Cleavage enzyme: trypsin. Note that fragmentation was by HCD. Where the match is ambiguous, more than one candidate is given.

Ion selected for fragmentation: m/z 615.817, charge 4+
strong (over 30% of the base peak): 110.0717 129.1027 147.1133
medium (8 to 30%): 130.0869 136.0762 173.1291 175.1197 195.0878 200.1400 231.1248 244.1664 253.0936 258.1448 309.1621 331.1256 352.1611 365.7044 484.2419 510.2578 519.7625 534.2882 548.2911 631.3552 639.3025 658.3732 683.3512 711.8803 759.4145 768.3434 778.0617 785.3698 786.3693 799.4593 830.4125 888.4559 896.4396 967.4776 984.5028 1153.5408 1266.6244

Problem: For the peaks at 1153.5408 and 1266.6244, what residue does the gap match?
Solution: The residue mass of leucine or isoleucine (L/I) is 113.0841, which matches the gap of 113.0836.

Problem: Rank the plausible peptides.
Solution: KHDVHLVEHVLDAAKEEYAEK
Estimated probability: 99%

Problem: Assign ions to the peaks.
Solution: 129.1027 [y1-H2O+], 110.0717 [Imm-H], 147.1133 [y1+], 130.0869 [y1-NH3+], 136.0762 [Imm-Y], 768.3434 [y6+], 484.2419 [y8++], 548.2911 [b9++], 1266.6244 [y11+], 200.1400 [internal AK], 258.1448 [y2-H2O+], 896.4396 [y7+], 365.7044 [b6++], 510.2578 [y4+], 967.4776 [y8+], 352.1611 [internal HDV], 711.8803 [b12++], 639.3025 [y5+], 1153.5408 [y10+], 519.7625 [y9++], 253.0936 [internal HD], 683.3512 [y12++], 309.1621 [b5++], 778.0617 [y20+++]

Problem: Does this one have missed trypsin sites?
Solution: Count: 2. Location: after K1 and K15.

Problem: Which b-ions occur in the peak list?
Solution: b5, b6, b9 and b12.